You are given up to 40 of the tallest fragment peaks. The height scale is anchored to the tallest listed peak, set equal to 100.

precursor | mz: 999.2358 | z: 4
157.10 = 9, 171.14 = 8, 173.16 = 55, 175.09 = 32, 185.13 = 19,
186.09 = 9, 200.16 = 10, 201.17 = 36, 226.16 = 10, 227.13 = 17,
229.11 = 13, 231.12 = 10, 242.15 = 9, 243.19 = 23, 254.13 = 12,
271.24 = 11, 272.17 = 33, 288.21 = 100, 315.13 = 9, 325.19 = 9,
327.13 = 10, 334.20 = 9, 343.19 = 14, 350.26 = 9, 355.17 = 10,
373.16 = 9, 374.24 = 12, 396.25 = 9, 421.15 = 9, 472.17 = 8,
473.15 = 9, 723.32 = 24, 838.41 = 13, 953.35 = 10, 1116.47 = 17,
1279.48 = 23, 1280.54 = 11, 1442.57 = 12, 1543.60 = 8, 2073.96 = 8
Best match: TVAAMSDFAAGANIDGKHYFGINWDRDVATPEVADIR (prob. 60%); or other (prob. 40%)
Precursor neutral mass: 3992.914 Da
Marked peaks: 157.10 (y1-H2O+), 173.16 (a2+), 175.09 (y1+), 201.17 (b2+), 254.13 (b3-H2O+), 271.24 (y2-NH3+), 272.17 (b3+), 288.21 (y2+), 315.13 (a4+), 325.19 (b4-H2O+), 343.19 (b4+), 2073.96 (y18+)

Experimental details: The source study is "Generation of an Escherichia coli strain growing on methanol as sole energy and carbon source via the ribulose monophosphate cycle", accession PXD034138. Source species: Escherichia coli. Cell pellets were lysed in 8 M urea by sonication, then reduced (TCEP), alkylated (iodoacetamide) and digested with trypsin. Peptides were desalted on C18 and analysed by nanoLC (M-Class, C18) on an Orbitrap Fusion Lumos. The sample: material: cells. Digestion was done with trypsin. These spectra were measured on Orbitrap Fusion Lumos. The fragment scans are low resolution (about ±0.5 m/z).